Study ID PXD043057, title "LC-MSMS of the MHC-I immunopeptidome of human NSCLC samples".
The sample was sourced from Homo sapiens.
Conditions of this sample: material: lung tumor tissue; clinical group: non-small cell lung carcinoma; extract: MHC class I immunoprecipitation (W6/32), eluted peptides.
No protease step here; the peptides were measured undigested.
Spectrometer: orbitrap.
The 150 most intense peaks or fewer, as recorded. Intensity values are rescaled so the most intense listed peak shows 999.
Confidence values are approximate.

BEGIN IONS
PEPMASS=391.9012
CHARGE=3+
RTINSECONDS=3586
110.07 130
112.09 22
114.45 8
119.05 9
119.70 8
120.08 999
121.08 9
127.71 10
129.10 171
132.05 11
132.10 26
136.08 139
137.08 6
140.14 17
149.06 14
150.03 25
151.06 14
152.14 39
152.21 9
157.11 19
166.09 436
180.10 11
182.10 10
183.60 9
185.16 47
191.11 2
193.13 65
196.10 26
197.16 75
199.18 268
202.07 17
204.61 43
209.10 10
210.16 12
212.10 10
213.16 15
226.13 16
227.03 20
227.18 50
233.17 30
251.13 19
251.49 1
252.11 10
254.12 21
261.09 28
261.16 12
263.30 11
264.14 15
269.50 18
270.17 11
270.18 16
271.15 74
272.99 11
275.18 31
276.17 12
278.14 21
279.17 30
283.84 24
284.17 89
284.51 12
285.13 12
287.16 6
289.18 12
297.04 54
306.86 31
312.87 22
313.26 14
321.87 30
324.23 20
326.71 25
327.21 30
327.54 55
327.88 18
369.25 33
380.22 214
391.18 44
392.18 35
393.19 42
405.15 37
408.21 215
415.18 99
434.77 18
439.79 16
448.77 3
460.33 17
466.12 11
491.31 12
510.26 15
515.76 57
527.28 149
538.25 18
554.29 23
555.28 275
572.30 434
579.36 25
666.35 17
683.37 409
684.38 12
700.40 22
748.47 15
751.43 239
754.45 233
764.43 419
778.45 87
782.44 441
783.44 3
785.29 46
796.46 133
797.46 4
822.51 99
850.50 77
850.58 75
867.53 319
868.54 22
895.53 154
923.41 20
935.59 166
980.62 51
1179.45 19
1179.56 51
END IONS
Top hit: RNHFKVLIF
Match probability: 99%
Formula: C57H88N16O11
Calculated mass: 1172.6818 Da
Precursor mass error: -0.1 ppm
Backbone bonds with an ion: 7 of 8
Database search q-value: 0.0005
Protein match: Caveolae-associated protein 2 (CAVIN2, O95810)
Protein positions: 152-160
Neutral mass: 1172.682 Da
Annotated peaks:
- 166.09: y(1) +F
- 279.17: y(2) +I
- 271.15: b(2) +RN
- 408.21: b(3) +H
- 204.61: b(3)++
- 555.28: b(4) +F
- 278.14: b(4)++
- 683.37: b(5) +K
- 782.44: b(6) +V
- 895.53: b(7) +L
- 261.16: y(2)-H2O
- 254.12: b(2)-NH3
- 196.10: b(3)-NH3++
- 538.25: b(4)-NH3
- 666.35: b(5)-NH3
- 764.43: b(6)-H2O
- 380.22: a(3)
- 527.28: a(4)
- 754.45: a(6)
- 867.53: a(7)
- 185.16: VL-CO internal
- 199.18: LI-CO internal
- 213.16: VL internal
- 227.18: LI internal
- 252.11: NH internal
- 276.17: FK internal
- 285.13: HF internal
- 110.07: Imm-H
- 112.09: Imm-R-NH3
- 120.08: Imm-F
- 121.08: Imm-F isotope
- 684.38: b(5) isotope
- 783.44: b(6) isotope
- 868.54: a(7) isotope